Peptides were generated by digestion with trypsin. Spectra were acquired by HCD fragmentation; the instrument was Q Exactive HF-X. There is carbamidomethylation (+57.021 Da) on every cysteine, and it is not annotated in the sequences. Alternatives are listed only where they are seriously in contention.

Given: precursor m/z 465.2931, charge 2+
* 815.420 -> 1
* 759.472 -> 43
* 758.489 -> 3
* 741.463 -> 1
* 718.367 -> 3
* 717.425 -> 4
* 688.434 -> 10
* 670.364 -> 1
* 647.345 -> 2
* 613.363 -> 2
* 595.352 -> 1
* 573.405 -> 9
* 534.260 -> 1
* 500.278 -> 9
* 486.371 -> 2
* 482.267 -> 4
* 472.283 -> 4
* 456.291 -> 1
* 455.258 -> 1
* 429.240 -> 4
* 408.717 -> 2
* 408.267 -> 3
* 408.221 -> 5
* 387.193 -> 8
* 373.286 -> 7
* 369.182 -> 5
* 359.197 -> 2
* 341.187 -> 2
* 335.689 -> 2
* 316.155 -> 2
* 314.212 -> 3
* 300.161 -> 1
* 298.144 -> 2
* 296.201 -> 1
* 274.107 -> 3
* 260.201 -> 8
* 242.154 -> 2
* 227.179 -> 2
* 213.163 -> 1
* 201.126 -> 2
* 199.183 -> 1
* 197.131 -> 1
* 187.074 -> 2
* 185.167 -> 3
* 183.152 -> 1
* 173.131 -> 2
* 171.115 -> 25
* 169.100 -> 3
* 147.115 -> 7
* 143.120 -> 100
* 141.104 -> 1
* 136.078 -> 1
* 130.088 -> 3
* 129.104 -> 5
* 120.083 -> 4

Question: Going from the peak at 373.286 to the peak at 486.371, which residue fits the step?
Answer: The gap is 113.085, which matches leucine or isoleucine (L/I), residue mass 113.084.

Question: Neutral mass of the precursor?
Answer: (m/z − 1.00728) × 2 = 928.572 Da.

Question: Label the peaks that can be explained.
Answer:
| m/z | ion |
|---|---|
| 129.104 | y1-H2O |
| 130.088 | y1-NH3 |
| 143.120 | a2 |
| 147.115 | y1 |
| 171.115 | b2 |
| 173.131 | internal SI-CO |
| 187.074 | internal AN[+0.9840] |
| 199.183 | internal IL-CO |
| 201.126 | internal SI |
| 227.179 | internal IL |
| 242.154 | b3 |
| 260.201 | y2 |
| 274.107 | internal AN[+0.9840]S |
| 296.201 | internal SIL-H2O |
| 298.144 | internal N[+0.9840]SI-H2O |
| 300.161 | internal IAN[+0.9840] |
| 314.212 | internal SIL |
| 316.155 | internal N[+0.9840]SI |
| 373.286 | y3 |
| 387.193 | internal IAN[+0.9840]S |
| 429.240 | internal N[+0.9840]SIL |
| 456.291 | precursor-H2O^2 |
| 486.371 | y4 |
| 573.405 | y5 |
| 688.434 | y6 |
| 741.463 | y7-H2O |
| 759.472 | y7 |

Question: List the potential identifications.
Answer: GIAN[+0.9840]SILIK
Conf.: 0.99

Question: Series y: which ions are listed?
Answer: y1, y2, y3, y4, y5, y6 and y7.

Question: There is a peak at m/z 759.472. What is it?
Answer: The peak at m/z 759.472 is y7: the last 7 residues (ANSILIK), charge 1+.

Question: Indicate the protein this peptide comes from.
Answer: Enolase (eno, A0A2R7ZY60, Carnobacterium divergens), residues 331 to 339 (other genes whose proteins hold it: 1).